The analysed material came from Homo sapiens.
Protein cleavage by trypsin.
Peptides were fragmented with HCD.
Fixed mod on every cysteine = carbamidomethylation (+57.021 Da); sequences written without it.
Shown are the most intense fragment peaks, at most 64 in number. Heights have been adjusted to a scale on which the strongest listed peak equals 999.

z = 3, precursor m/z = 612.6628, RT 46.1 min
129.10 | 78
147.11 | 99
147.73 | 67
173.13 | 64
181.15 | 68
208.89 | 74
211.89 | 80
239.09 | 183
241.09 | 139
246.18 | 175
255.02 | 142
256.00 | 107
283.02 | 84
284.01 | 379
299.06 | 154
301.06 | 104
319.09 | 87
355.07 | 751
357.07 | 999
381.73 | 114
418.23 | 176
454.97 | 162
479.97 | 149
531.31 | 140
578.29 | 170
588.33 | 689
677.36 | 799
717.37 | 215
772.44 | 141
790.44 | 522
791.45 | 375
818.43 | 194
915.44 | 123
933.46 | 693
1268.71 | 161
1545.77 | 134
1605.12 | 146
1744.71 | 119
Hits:
1) PEHTLVLLDTEGLGDVK (99%)
PTMs: none
Bond coverage: 11 of 16
Species: Homo sapiens
Precursor neutral mass: 1834.967 Da
Order not fixed by the main ion series: P1-L5, G14-D15
Fragment annotation:
y1-18 129.10
y1 147.11
y2 246.18
y4 418.23
y5 531.31
b5 578.29
y6 588.33
b6 677.36
y7 717.37
b7-18 772.44
b7 790.44
y8 818.43
y9-18 915.44
y9 933.46